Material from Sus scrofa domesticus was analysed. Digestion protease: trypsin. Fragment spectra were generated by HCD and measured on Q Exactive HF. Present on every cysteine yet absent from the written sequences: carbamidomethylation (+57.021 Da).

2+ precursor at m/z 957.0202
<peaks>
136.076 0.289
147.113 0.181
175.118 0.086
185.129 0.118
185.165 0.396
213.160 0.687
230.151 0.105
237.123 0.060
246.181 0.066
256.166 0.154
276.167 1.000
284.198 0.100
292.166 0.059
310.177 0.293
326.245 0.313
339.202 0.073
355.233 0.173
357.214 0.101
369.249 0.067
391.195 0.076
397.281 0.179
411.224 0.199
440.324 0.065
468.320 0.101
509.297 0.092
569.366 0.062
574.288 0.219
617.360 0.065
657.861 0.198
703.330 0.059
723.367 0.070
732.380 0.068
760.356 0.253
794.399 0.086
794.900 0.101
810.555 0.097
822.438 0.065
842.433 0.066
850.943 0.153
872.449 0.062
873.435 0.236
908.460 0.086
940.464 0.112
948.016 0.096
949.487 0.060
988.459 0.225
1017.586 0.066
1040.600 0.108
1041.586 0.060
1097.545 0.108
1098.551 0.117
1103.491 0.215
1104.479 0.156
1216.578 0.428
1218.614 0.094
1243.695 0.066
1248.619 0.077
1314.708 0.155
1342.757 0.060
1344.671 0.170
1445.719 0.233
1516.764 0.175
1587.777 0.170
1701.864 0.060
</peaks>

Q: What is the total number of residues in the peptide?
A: The peptide has 17 residues.

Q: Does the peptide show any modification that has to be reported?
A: No modification to report.

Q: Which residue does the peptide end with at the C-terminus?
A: The residue is lysine (K).

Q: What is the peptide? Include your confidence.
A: LVIAATKLDDIGEYTYK, 99%

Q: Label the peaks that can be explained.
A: 136.08: imm(Y); 147.11: y1; 185.13: internal IA; 185.17: a2; 213.16: b2; 230.15: internal TK; 256.17: internal IAA; 284.20: internal VIA; 292.17: y2-H2O; 310.18: y2; 326.25: b3; 355.23: internal VIAA; 357.21: internal KLD; 397.28: b4; 411.22: y3; 440.32: a5; 468.32: b5; 569.37: b6; 574.29: y4; 703.33: y5; 723.37: y12++; 760.36: y6; 794.40: y14++; 794.90: y14++ isotope; 842.43: y15-NH3++; 850.94: y15++; 873.44: y7; 948.02: parent-H2O++; 988.46: y8; 1040.60: b10; 1103.49: y9; 1216.58: y10; 1344.67: y11; 1445.72: y12; 1516.76: y13

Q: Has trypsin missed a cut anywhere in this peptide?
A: Count: 1. Location: after K7.